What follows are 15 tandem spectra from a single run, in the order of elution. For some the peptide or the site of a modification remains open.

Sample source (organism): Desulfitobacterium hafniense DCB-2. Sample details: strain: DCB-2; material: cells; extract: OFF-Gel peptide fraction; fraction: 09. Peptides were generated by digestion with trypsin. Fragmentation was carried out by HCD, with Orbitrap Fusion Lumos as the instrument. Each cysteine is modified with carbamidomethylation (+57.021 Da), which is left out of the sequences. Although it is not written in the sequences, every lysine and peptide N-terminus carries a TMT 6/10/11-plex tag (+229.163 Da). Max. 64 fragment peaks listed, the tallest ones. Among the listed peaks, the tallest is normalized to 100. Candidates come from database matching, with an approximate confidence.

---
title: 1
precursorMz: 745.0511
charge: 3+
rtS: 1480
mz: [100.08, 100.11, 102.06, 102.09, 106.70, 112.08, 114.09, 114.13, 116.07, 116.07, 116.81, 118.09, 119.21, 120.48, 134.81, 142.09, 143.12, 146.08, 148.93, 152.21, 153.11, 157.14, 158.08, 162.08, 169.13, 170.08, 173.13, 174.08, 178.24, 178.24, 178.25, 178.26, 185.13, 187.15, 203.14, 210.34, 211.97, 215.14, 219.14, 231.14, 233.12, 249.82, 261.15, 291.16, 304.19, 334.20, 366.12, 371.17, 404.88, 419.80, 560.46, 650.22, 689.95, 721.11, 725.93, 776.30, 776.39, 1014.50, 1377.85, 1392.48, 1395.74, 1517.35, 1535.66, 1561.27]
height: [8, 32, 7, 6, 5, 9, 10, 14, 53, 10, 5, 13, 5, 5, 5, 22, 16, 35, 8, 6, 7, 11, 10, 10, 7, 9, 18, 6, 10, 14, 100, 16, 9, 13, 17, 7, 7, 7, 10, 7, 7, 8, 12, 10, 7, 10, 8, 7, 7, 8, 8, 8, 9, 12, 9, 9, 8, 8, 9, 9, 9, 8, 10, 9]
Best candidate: none found

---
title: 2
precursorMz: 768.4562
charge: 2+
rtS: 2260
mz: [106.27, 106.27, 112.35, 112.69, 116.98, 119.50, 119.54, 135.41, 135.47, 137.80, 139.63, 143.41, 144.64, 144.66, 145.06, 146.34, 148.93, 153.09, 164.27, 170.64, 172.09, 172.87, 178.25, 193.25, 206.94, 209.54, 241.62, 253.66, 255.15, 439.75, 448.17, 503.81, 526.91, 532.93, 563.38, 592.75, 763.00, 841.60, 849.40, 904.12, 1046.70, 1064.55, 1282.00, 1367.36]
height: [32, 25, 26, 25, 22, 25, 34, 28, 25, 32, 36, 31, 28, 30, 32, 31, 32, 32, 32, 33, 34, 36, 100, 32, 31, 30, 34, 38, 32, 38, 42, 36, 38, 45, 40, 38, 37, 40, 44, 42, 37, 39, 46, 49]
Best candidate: none found

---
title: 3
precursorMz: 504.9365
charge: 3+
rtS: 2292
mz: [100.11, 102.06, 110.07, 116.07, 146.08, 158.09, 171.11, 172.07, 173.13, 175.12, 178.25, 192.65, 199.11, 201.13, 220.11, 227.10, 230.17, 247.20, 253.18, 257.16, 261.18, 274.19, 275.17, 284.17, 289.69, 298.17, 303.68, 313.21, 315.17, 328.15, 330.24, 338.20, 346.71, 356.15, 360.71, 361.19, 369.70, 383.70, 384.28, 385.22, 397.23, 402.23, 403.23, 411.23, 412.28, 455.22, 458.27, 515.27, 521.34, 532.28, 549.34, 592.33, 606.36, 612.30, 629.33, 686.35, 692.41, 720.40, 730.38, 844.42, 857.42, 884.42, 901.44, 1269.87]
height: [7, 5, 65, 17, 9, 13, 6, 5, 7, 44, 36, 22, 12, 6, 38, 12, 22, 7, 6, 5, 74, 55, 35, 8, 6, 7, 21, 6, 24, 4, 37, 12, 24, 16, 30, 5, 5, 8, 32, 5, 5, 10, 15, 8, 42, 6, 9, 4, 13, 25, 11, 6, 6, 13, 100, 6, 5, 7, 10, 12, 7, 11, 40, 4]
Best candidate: unidentified

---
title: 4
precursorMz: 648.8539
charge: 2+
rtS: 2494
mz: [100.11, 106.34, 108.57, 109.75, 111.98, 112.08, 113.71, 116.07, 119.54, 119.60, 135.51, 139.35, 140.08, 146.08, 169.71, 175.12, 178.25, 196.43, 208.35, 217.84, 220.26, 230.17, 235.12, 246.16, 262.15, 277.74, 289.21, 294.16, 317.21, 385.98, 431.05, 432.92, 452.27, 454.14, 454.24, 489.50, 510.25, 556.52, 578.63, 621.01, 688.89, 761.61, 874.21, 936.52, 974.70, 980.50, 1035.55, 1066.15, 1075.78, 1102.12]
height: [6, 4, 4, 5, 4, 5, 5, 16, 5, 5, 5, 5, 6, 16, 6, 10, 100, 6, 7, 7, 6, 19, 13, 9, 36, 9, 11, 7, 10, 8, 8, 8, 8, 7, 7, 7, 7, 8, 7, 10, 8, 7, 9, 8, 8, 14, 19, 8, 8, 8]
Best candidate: no reliable match

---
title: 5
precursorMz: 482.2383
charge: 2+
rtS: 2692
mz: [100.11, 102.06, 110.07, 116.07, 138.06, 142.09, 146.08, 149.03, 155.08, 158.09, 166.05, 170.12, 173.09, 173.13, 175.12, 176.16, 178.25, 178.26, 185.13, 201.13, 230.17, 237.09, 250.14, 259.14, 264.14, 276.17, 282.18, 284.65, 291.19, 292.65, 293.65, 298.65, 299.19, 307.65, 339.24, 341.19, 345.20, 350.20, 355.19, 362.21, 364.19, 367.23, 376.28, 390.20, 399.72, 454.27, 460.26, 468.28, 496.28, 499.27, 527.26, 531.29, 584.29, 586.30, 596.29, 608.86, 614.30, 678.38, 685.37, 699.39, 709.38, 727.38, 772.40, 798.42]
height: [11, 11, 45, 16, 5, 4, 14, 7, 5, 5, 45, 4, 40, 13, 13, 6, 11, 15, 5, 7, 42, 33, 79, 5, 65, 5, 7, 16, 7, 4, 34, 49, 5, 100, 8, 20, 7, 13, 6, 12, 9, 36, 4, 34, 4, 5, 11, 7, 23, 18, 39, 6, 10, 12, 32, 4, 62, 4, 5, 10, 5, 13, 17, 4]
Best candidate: unassigned

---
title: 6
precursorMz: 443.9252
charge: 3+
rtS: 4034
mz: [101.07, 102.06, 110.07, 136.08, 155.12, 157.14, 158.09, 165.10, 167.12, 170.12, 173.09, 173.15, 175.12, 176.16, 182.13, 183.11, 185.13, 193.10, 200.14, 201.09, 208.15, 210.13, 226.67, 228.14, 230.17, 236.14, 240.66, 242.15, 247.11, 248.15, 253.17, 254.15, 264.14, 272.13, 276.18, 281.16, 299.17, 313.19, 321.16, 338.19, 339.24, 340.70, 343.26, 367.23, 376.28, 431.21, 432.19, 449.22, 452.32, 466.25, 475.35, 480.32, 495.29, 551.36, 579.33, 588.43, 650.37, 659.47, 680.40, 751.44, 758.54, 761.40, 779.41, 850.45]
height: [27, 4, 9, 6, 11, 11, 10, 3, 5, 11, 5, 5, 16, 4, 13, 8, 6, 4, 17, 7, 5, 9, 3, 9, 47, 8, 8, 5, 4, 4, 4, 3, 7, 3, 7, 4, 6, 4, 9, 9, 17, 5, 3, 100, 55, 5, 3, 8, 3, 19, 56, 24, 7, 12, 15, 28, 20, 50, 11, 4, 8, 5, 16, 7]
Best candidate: HLAEALQYR
Est. probability: 99%
Runners-up: none
Mods: only the fixed ones
Theoretical neutral mass: 1328.7404 Da
Cleavages seen: 8 of 8
Species: Desulfitobacterium hafniense
Fragment ions: 101.07 = Imm-Q | 102.06 = Imm-E | 110.07 = Imm-H | 136.08 = Imm-Y | 157.14 = internal LA-CO | 158.09 = y1-NH3+ | 173.09 = internal AE-CO | 175.12 = y1+ | 185.13 = internal LA | 201.09 = internal AE | 230.17 = cleaved tag | 240.66 = b2++ | 242.15 = internal LQ | 272.13 = internal AEA | 276.18 = b3++ | 313.19 = internal ALQ | 321.16 = y2-NH3+ | 338.19 = y2+ | 339.24 = a1+ | 340.70 = b4++ | 367.23 = b1+ | 449.22 = y3-NH3+ | 452.32 = a2+ | 466.25 = y3+ | 480.32 = b2+ | 551.36 = b3+ | 579.33 = y4+ | 650.37 = y5+ | 680.40 = b4+ | 751.44 = b5+ | 761.40 = y6-H2O+ | 779.41 = y6+ | 850.45 = y7+

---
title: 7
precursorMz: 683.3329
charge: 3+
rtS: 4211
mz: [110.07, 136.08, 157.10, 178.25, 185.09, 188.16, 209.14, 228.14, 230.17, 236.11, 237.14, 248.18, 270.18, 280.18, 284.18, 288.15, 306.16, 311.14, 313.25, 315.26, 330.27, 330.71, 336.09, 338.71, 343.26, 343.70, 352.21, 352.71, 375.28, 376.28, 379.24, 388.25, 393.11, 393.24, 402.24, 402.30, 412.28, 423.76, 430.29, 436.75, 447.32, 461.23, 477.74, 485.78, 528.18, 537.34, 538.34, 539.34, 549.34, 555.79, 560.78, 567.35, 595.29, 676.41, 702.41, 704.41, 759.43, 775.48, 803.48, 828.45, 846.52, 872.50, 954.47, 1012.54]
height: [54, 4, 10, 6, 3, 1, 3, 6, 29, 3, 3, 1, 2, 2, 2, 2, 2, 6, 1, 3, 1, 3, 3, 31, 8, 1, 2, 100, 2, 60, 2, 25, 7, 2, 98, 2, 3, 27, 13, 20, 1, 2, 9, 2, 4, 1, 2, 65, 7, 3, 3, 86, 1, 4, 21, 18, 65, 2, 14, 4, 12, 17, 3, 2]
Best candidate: unidentified

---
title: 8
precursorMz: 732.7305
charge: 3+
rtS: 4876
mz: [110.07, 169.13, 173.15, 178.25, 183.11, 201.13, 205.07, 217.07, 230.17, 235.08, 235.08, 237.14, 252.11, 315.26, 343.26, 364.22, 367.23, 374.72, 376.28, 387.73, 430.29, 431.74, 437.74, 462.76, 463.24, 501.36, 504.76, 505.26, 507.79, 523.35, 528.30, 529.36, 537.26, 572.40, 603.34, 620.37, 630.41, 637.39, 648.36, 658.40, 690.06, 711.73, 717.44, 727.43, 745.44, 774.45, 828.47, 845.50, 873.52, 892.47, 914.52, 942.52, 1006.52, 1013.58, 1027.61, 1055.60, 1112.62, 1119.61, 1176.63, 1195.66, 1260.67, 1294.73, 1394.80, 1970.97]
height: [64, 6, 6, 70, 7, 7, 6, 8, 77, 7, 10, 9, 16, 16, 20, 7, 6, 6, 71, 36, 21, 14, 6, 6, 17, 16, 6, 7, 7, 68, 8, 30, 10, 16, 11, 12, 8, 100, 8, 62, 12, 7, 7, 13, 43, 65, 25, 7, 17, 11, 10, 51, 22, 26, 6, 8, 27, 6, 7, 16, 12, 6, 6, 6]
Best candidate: LSVESM(+15.99)NIGM(+15.99)VHNFK
Est. probability: 99%
Runners-up: none
Mods: oxidation on M6 and oxidation on M10
Theoretical neutral mass: 2195.1484 Da
Cleavages seen: 14 of 14
Species: Desulfitobacterium hafniense
Fragment ions: 110.07 = Imm-H | 205.07 = internal GM(+15.99) | 217.07 = internal SM(+15.99)-H2O | 230.17 = cleaved tag | 235.08 = internal SM(+15.99) | 237.14 = internal VH | 252.11 = internal HN | 315.26 = a1+ | 343.26 = b1+ | 376.28 = y1+ | 387.73 = y4++ | 430.29 = b2+ | 501.36 = a3+ | 523.35 = y2+ | 529.36 = b3+ | 620.37 = y3-NH3+ | 630.41 = a4+ | 637.39 = y3+ | 658.40 = b4+ | 717.44 = a5+ | 727.43 = b5-H2O+ | 745.44 = b5+ | 774.45 = y4+ | 828.47 = b6-CH4SO+ | 873.52 = y5+ | 892.47 = b6+ | 942.52 = b7-CH4SO+ | 1006.52 = b7+ | 1013.58 = y7-CH4SO+ | 1055.60 = b8-CH4SO+ | 1112.62 = b9-CH4SO+ | 1119.61 = b8+ | 1176.63 = b9+

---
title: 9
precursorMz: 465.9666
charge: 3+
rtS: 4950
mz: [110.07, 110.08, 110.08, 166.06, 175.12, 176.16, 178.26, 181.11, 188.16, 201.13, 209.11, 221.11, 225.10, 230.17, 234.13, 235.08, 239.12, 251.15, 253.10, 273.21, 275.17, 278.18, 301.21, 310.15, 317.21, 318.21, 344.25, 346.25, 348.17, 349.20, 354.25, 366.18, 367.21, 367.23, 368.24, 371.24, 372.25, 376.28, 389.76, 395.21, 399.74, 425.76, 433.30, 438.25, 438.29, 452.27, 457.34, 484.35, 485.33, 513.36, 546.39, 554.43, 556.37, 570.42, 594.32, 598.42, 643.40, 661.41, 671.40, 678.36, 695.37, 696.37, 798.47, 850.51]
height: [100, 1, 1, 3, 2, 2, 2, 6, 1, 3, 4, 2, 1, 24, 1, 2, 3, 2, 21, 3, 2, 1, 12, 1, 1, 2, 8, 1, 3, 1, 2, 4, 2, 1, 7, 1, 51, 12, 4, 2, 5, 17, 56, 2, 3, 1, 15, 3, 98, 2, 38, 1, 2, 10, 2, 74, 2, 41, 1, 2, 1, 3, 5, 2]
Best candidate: AALLHDIGK
Est. probability: 75%
Runners-up: AALLHDLGK (25%)
These differ only by I and L, which have the same mass.
Fragment ions (top candidate): 110.07 = Imm-H | 225.10 = internal HD-CO | 230.17 = cleaved tag | 251.15 = internal LH | 253.10 = internal HD | 273.21 = a1+ | 301.21 = b1+ | 344.25 = a2+ | 366.18 = internal LHD | 368.24 = b5++ | 372.25 = b2+ | 376.28 = y1+ | 399.74 = y5++ | 425.76 = b6++ | 433.30 = y2+ | 457.34 = a3+ | 485.33 = b3+ | 546.39 = y3+ | 570.42 = a4+ | 598.42 = b4+ | 643.40 = y4-H2O+ | 661.41 = y4+ | 798.47 = y5+ | 850.51 = b6+

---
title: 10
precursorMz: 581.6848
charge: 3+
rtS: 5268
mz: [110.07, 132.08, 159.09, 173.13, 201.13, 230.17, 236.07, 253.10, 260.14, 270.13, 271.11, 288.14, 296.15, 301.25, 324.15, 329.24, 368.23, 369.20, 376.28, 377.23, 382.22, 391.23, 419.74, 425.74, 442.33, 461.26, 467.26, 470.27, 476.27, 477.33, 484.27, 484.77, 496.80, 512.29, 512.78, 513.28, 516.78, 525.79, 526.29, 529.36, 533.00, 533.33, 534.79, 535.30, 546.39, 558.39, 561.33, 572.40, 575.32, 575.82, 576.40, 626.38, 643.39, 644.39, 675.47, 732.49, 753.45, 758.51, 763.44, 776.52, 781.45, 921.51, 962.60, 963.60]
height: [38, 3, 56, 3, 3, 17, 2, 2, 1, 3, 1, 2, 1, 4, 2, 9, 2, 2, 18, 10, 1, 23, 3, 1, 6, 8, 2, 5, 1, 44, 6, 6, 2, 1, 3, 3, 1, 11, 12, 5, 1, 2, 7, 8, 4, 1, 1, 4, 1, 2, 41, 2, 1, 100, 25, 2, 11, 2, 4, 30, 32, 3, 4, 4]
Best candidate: VLSDHWTVVTK
Est. probability: 99%
Runners-up: none
Mods: only the fixed ones
Theoretical neutral mass: 1742.0133 Da
Cleavages seen: 10 of 10
Species: Desulfitobacterium hafniense
Fragment ions: 110.07 = Imm-H | 159.09 = Imm-W | 173.13 = internal LS-CO | 201.13 = internal LS | 230.17 = cleaved tag | 260.14 = internal WT-CO | 270.13 = internal WT-H2O | 288.14 = internal WT | 296.15 = internal HW-CO | 301.25 = a1+ | 324.15 = internal HW | 329.24 = b1+ | 376.28 = y1+ | 382.22 = b5-H2O++ | 391.23 = b5++ | 442.33 = b2+ | 477.33 = y2+ | 484.27 = b6++ | 484.77 = b6++ 13C | 525.79 = b7-H2O++ | 526.29 = b7-H2O++ 13C | 529.36 = b3+ | 534.79 = b7++ | 535.30 = b7++ 13C | 558.39 = y3-H2O+ | 575.32 = b8-H2O++ | 575.82 = b8-H2O++ 13C | 576.40 = y3+ | 626.38 = b4-H2O+ | 644.39 = b4+ | 675.47 = y4+ | 753.45 = a5+ | 758.51 = y5-H2O+ | 763.44 = b5-H2O+ | 776.52 = y5+ | 781.45 = b5+ | 962.60 = y6+ | 963.60 = y6+ 13C

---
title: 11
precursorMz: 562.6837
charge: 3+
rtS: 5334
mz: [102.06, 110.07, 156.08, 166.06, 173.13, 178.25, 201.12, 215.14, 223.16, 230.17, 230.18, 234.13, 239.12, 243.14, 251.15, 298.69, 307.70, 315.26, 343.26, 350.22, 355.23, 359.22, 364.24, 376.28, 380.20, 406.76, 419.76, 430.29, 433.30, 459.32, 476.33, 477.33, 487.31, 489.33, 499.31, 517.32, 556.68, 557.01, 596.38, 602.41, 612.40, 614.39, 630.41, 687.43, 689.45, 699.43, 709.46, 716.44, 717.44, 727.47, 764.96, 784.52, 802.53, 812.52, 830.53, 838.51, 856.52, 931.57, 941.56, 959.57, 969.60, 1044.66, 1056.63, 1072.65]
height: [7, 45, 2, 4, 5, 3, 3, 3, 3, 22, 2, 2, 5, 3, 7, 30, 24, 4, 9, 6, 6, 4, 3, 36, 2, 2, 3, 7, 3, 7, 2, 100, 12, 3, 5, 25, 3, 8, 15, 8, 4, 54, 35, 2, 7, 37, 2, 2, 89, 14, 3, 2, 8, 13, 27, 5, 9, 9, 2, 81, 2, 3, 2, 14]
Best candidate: LSSLSIEIHTK
Est. probability: 99%
Runners-up: none
Mods: only the fixed ones
Theoretical neutral mass: 1685.0129 Da
Cleavages seen: 10 of 10
Species: Desulfitobacterium hafniense
Fragment ions: 102.06 = Imm-E | 110.07 = Imm-H | 173.13 = internal SL-CO | 201.12 = internal SL | 215.14 = internal IE-CO | 223.16 = internal IH-CO | 230.17 = cleaved tag | 239.12 = internal HT | 243.14 = internal IE | 251.15 = internal IH | 298.69 = y3-H2O++ | 307.70 = y3++ | 315.26 = a1+ | 343.26 = b1+ | 355.23 = y4-H2O++ | 364.24 = y4++ | 376.28 = y1+ | 380.20 = internal EIH | 419.76 = y5-H2O++ | 430.29 = b2+ | 459.32 = y2-H2O+ | 477.33 = y2+ | 489.33 = a3+ | 499.31 = b3-H2O+ | 517.32 = b3+ | 556.68 = precursor-H2O+++ | 596.38 = y3-H2O+ | 602.41 = a4+ | 612.40 = b4-H2O+ | 614.39 = y3+ | 630.41 = b4+ | 689.45 = a5+ | 699.43 = b5-H2O+ | 709.46 = y4-H2O+ | 717.44 = b5+ | 727.47 = y4+ | 802.53 = a6+ | 812.52 = b6-H2O+ | 830.53 = b6+ | 838.51 = y5-H2O+ | 856.52 = y5+ | 931.57 = a7+ | 941.56 = b7-H2O+ | 959.57 = b7+ | 969.60 = y6+ | 1044.66 = a8+ | 1056.63 = y7+ | 1072.65 = b8+

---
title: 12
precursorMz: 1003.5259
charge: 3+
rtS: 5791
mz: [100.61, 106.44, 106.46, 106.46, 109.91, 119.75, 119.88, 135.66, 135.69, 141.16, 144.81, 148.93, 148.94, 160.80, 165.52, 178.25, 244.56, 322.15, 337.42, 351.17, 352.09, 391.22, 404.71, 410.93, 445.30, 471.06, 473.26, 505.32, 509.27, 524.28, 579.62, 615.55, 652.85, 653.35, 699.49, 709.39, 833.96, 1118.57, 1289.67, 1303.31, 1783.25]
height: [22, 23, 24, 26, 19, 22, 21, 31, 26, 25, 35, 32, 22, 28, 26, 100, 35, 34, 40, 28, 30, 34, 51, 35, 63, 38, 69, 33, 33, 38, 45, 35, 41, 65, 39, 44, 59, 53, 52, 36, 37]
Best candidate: not identified

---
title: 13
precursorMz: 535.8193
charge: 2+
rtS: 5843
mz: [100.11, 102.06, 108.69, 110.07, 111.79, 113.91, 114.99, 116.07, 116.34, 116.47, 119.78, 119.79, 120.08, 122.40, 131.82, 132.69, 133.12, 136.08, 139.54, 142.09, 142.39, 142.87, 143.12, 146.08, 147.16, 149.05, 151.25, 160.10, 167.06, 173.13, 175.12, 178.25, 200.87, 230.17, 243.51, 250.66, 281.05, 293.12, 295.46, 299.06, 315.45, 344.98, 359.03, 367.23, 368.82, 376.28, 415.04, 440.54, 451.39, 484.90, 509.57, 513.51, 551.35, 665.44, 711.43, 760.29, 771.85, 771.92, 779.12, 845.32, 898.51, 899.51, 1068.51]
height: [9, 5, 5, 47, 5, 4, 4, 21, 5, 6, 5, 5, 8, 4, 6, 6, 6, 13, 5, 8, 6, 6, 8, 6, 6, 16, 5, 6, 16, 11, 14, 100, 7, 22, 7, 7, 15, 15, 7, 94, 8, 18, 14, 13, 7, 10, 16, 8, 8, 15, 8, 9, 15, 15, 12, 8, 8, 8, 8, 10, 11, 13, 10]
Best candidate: unidentified

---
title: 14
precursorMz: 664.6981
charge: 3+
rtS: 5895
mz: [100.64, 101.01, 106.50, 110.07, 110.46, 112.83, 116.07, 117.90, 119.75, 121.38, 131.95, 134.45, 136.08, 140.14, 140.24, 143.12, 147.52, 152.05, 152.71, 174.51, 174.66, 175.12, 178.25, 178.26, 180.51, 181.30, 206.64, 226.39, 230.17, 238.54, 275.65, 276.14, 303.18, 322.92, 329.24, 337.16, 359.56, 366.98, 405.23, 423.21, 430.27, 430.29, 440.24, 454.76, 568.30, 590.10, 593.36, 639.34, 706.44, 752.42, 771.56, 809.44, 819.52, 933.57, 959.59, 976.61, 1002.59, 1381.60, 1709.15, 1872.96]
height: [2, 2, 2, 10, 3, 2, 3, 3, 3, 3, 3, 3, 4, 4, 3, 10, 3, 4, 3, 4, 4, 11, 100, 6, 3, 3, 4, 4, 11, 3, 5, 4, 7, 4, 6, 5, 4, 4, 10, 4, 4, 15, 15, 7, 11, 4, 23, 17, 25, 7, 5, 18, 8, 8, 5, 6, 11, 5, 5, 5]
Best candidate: unassigned

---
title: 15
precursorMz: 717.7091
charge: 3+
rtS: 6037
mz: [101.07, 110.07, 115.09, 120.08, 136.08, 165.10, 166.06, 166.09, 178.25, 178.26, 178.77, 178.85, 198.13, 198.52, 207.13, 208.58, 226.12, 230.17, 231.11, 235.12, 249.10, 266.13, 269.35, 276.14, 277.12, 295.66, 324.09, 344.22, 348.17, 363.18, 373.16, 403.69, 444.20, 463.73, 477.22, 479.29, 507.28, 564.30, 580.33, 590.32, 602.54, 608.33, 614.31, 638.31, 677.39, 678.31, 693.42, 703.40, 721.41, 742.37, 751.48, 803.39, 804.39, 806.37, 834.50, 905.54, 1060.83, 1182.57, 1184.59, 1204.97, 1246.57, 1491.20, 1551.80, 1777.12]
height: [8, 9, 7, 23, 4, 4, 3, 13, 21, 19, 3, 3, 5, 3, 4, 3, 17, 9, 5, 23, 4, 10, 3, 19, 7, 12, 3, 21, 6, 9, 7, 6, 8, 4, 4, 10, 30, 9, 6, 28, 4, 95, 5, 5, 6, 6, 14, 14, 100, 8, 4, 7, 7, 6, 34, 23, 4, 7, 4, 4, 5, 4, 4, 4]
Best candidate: unassigned